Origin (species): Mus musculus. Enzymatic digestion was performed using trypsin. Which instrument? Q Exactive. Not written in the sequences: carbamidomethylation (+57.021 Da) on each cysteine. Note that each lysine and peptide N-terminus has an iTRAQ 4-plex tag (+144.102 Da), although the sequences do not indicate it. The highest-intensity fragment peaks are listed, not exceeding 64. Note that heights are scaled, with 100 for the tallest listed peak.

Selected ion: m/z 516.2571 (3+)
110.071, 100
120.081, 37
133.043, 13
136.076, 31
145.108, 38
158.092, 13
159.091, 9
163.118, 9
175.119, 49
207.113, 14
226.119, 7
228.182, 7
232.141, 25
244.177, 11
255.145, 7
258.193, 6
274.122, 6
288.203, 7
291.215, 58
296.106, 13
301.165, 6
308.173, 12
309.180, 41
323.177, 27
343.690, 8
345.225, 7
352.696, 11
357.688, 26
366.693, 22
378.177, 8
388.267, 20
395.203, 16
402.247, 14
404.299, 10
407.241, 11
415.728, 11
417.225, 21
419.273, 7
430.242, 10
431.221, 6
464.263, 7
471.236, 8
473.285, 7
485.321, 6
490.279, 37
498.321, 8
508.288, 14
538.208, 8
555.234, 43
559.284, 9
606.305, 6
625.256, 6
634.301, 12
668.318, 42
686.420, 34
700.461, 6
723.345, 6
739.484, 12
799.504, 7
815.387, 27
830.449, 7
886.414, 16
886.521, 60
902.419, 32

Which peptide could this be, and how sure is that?
- VYTHSFLCYGR [99%]

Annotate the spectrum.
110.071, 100 imm. H
120.081, 37 imm. F
133.043, 13 imm. C(cam)
136.076, 31 imm. Y
145.108, 38 whole tag
158.092, 13 y(1)-NH3
159.091, 9 ?
163.118, 9 ?
175.119, 49 y(1)
207.113, 14 ?
226.119, 7 ?
228.182, 7 ?
232.141, 25 y(2)
244.177, 11 b(1)
255.145, 7 ?
258.193, 6 ?
274.122, 6 internal LC
288.203, 7 ?
291.215, 58 ?
296.106, 13 ?
301.165, 6 ?
308.173, 12 ?
309.180, 41 ?
323.177, 27 b(4) 2+
343.690, 8 ?
345.225, 7 ?
352.696, 11 ?
357.688, 26 b(5)-H2O 2+
366.693, 22 b(5) 2+
378.177, 8 y(3)-NH3
388.267, 20 ?
395.203, 16 y(3)
402.247, 14 ?
404.299, 10 ?
407.241, 11 b(2)
415.728, 11 ?
417.225, 21 ?
419.273, 7 ?
430.242, 10 ?
431.221, 6 b(6)-H2O 2+
464.263, 7 ?
471.236, 8 ?
473.285, 7 ?
485.321, 6 ?
490.279, 37 b(3)-H2O
498.321, 8 ?
508.288, 14 b(3)
538.208, 8 y(4)-NH3
555.234, 43 y(4)
559.284, 9 ?
606.305, 6 ?
625.256, 6 ?
634.301, 12 ?
668.318, 42 y(5)
686.420, 34 ?
700.461, 6 ?
723.345, 6 ?
739.484, 12 ?
799.504, 7 ?
815.387, 27 y(6)
830.449, 7 ?
886.414, 16 ?
886.521, 60 ?
902.419, 32 y(7)

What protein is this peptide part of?
Ectonucleoside triphosphate diphosphohydrolase 2 (Entpd2, O55026), residues 235 to 245.

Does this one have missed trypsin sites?
No missed cleavages.

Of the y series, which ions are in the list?
y1, y2, y3, y4, y5, y6 and y7.